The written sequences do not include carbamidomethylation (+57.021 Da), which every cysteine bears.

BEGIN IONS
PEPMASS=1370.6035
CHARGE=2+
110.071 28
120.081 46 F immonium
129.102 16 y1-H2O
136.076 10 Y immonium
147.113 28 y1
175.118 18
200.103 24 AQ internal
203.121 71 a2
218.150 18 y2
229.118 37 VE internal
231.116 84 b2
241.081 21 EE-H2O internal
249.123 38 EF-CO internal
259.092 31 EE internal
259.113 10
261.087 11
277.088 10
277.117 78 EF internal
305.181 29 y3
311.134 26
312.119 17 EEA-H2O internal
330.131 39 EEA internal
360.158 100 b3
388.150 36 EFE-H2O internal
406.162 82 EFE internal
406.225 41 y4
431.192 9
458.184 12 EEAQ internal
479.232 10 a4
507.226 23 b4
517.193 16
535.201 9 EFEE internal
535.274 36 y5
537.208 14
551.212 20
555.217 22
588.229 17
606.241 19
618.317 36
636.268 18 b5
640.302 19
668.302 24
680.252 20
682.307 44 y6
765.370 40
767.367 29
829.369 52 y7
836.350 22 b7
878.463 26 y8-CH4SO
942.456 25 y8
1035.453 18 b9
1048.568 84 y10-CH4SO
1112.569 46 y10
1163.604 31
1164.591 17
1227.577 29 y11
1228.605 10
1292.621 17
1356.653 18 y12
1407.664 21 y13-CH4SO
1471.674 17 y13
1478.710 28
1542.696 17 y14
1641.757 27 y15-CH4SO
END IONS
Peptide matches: {"MVEFEEAQAYADEN(+0.98)GLLFM(+15.99)ETSAK": "99%"}
PTMs: deamidation on N14 and oxidation on M19
Formula: C119H178N26O44S2
Monoisotopic mass: 2739.1932 Da
Precursor mass error: -0.3 ppm
Explained intensity: 74%
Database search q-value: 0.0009

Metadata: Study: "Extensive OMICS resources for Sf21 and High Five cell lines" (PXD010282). The study's record names Spodoptera frugiperda and Trichoplusia ni. Conditions of this sample: strain: Sf21; material: cells; extract: tryptic peptides, high pH reversed-phase prefractionated; method: MaxQuant Andromeda peak list, HCD FTMS. Proteolysis: trypsin. Peaks come from MaxQuant's processed lists, in which most multiply charged fragments are given as 1+.